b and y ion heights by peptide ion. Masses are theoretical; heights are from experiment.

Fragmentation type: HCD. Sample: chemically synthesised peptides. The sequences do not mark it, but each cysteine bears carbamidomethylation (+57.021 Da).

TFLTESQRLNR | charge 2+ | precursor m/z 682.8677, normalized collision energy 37
175.119=48 y1+
249.123=100 b2+
289.162=7 y2+
343.706=3 y5++
362.207=16 b3+
387.222=27 y6++
402.246=15 y3+
451.744=5 y7++
463.255=5 b4+
502.268=7 y8++
558.347=2 y4+
558.810=15 y9++
632.344=15 y10++
773.438=5 y6+
902.480=4 y7+
963.489=8 b8+
1003.528=10 y8+
1076.573=4 b9+
1116.612=7 y9+
1190.616=14 b10+

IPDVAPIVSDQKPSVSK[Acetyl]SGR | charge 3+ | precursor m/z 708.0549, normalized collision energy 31
211.144=11 b2+
319.172=2 y3+
326.171=8 b3+
425.239=5 b4+
430.235=7 y8++
489.278=2 y4+
494.283=5 y9++
496.277=8 b5+
558.312=5 y10++
576.310=7 y5+
593.329=5 b6+
615.826=2 y11++
659.341=10 y12++
675.378=2 y6+
706.413=4 b7+
708.876=14 y13++
762.410=6 y7+
765.418=5 y14++
813.944=100 y15++
849.463=37 y16++
859.463=87 y8+
898.997=16 y17++
956.510=22 y18++
987.558=7 y9+
1005.037=14 y19++
1007.541=3 b10+
1115.617=7 y10+
1230.644=3 y11+
1317.676=12 y12+
1416.744=4 y13+
1626.881=3 y15+

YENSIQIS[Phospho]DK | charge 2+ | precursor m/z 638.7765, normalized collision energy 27
147.113=21 y1+
262.140=6 y2+
293.113=100 b2+
407.156=17 b3+
429.138=20 y3+
494.188=11 b4+
783.365=16 y6+
870.397=28 y7+
984.440=66 y8+

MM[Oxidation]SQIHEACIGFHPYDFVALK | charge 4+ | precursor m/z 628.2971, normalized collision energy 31
147.113=64 y1+
260.197=39 y2+
279.083=29 b2+
331.234=24 y3+
366.115=3 b3+
372.662=11 b6++
430.302=6 y4+
437.183=9 b7++
472.702=2 b8++
476.761=59 y8++
494.174=6 b4+
520.225=3 b13+++
545.290=21 y9++
552.717=6 b9++
577.371=18 y5+
607.258=6 b5+
618.824=3 y10++
635.310=21 y16+++
637.770=5 b11++
645.273=8 b16+++
647.335=16 y11++
673.005=9 y17+++
692.398=18 y6+
703.877=9 y12++
744.317=6 b6+
744.702=70 y19+++
783.892=12 y13++
793.714=39 y20+++
819.411=26 y14++
828.360=12 b14++
855.461=18 y7+
883.932=22 y15++
944.396=4 b8+
952.514=100 y8+
967.405=12 b16++
1040.939=13 b17++
1089.573=7 y9+
1125.992=5 b19++
1274.533=3 b11+
1293.663=4 y11+
1421.601=3 b12+

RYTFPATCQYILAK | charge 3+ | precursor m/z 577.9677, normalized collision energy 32
147.113=21 y1+
218.150=20 y2+
284.648=1 b4++
320.172=2 b2+
331.234=18 y3+
333.174=5 b5++
419.216=5 b7++
421.219=14 b3+
444.318=11 y4+
448.239=4 y7++
563.261=4 b9++
568.288=100 b4+
582.808=2 y10++
607.381=18 y5+
644.793=3 b10++
665.341=2 b5+
735.440=17 y6+
736.378=36 b6+
793.395=4 b13++
837.425=10 b7+
895.471=19 y7+
996.518=13 y8+
1067.555=4 y9+
1125.515=4 b9+
1164.608=1 y10+
1288.578=2 b10+

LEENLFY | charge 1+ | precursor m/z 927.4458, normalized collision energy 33
182.081=5 y1+
243.134=100 b2+
329.150=23 y2+
372.177=41 b3+
486.219=98 b4+
599.304=66 b5+
746.372=8 b6+